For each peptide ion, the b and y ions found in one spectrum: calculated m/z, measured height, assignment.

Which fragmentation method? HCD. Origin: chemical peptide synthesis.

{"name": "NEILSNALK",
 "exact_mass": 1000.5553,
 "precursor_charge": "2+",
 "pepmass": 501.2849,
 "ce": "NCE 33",
 "mzs": [147.113, 244.093, 260.197, 331.234, 357.177, 445.277, 470.261, 532.309, 645.393, 742.373],
 "intensities": [24, 19, 18, 14, 25, 15, 2, 100, 52, 3],
 "assignment": ["y1", "b2", "y2", "y3", "b3", "y4", "b4", "y5", "y6", "b7"]}

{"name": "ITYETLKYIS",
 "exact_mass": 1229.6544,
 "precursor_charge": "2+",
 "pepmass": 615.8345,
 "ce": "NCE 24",
 "mzs": [106.050, 215.139, 219.134, 378.202, 382.197, 425.239, 506.771, 508.769, 510.292, 559.292, 563.313, 608.293, 623.376, 721.377, 724.424, 849.472, 853.467, 1012.535, 1016.530, 1117.578, 1125.619],
 "intensities": [11, 40, 8, 2, 2, 3, 18, 12, 12, 2, 8, 5, 8, 10, 23, 18, 16, 100, 55, 17, 17],
 "assignment": ["y1", "b2", "y2", "b3", "y3", "b7^2+", "b8^2+", "y8^2+", "y4", "y9^2+", "b9^2+", "b5", "y5", "b6", "y6", "b7", "y7", "b8", "y8", "y9", "b9"]}

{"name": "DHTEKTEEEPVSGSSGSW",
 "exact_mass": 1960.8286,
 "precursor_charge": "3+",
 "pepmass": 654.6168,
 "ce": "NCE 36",
 "mzs": [205.097, 253.093, 292.129, 349.151, 354.141, 436.183, 483.183, 485.709, 523.215, 550.231, 598.757, 611.278, 648.291, 667.268, 691.807, 712.326, 720.318, 841.369, 855.379, 970.411, 1099.454, 1295.575],
 "intensities": [100, 68, 43, 3, 15, 3, 13, 3, 2, 17, 34, 5, 12, 2, 4, 4, 4, 5, 1, 8, 20, 3],
 "assignment": ["y1", "b2", "y2", "y3", "b3", "y4", "b4", "b8^2+", "y5", "b9^2+", "b10^2+", "b5", "b11^2+", "y7", "b12^2+", "b6", "b13^2+", "b7", "y16^2+", "b8", "b9", "b11"]}